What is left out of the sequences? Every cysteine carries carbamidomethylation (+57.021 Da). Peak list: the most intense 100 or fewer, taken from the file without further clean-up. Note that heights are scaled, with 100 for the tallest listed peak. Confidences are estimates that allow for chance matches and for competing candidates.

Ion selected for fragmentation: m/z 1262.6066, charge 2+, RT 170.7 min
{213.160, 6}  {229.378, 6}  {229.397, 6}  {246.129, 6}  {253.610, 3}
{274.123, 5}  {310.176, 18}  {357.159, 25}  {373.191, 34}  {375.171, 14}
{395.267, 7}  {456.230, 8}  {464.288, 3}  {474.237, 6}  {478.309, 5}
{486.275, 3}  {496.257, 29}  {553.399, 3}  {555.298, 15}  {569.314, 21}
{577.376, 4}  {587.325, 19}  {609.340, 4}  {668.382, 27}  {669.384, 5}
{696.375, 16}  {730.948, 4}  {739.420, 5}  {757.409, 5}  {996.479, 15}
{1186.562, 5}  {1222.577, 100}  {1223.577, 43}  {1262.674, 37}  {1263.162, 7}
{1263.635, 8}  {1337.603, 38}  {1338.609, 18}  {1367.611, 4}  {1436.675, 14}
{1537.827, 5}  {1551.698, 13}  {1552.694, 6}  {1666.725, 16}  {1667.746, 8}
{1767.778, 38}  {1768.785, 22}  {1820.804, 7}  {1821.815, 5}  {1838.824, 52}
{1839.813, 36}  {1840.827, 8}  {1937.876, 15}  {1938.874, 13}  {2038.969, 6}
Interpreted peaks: {"1222.577": "y10", "1838.824": "y16", "1223.577": "y10 isotope", "1337.603": "y11", "1767.778": "y15", "1839.813": "y16 isotope", "373.191": "b3", "496.257": "y3", "668.382": "b6-H2O", "357.159": "internal-CLT-H2O", "1768.785": "y15 isotope", "569.314": "b5-H2O", "587.325": "b5", "1338.609": "y11 isotope", "310.176": "y2", "696.375": "y5", "1666.725": "y14", "996.479": "y8", "1937.876": "y17", "1436.675": "y12", "375.171": "internal-CLT", "1938.874": "y17 isotope", "1551.698": "y13", "1840.827": "y16 2nd isotope", "1820.804": "y16-H2O", "474.237": "internal-VCLT", "213.160": "b2", "246.129": "internal-CL-CO", "1552.694": "y13 isotope", "1821.815": "y16-H2O isotope", "669.384": "b6-H2O isotope", "739.420": "b7-H2O", "274.123": "internal-CL", "609.340": "y4", "486.275": "b4"}
Top candidate: LVCLTVATDDVDPEGNESIWYK [0.99]
Formula: C111H170N26O39S | Monoisotopic mass: 2523.1839 Da | Mass error: +5.8 ppm | Explained intensity: 83% | Bonds covered: 16 of 21 | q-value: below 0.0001 | Source protein: Dimethylglycine dehydrogenase, mitochondrial (Dmgdh, Q9DBT9) | Organism: Mus musculus | Order not shown by the fragments: L1-V2, P13-E14, G15-E17, Y21-K22

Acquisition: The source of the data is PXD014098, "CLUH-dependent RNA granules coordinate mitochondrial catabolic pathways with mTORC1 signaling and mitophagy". The sample originates from Mus musculus. Sample conditions: material: primary hepatocytes; genotype: liver-specific Cluh knockout. The peptides result from digestion with trypsin. Fragment spectra were generated by HCD and measured on Q Exactive.